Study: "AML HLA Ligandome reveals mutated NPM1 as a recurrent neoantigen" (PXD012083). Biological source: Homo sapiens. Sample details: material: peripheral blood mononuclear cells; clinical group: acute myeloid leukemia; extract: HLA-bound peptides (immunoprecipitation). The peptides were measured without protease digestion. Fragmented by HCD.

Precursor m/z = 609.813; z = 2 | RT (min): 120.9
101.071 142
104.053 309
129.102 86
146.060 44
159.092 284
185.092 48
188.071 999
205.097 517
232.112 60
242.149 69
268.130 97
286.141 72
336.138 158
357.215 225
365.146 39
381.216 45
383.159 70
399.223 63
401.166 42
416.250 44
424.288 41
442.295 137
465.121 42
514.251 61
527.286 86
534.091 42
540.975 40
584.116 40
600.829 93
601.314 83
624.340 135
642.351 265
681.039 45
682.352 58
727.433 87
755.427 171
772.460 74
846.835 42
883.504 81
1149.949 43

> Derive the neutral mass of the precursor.
The calculation (m/z − 1.00728) × 2 returns 1217.611 Da.

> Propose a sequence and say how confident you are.
KIDPSTLQMW
Estimated probability: 99%
Other possibilities: none in contention

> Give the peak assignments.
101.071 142 Imm-Q
104.053 309 Imm-M
129.102 86 ?
146.060 44 ?
159.092 284 Imm-W
185.092 48 internal PS
188.071 999 ?
205.097 517 y(1)
232.112 60 ?
242.149 69 internal LQ
268.130 97 internal PST-H2O
286.141 72 internal PST
336.138 158 y(2)
357.215 225 b(3)
365.146 39 ?
381.216 45 ?
383.159 70 ?
399.223 63 internal PSTL
401.166 42 internal DPST
416.250 44 ?
424.288 41 ?
442.295 137 ?
465.121 42 ?
514.251 61 ?
527.286 86 internal PSTLQ
534.091 42 ?
540.975 40 ?
584.116 40 ?
600.829 93 ?
601.314 83 ?
624.340 135 b(6)-H2O
642.351 265 b(6)
681.039 45 ?
682.352 58 ?
727.433 87 a(7)
755.427 171 b(7)
772.460 74 ?
846.835 42 ?
883.504 81 b(8)
1149.949 43 ?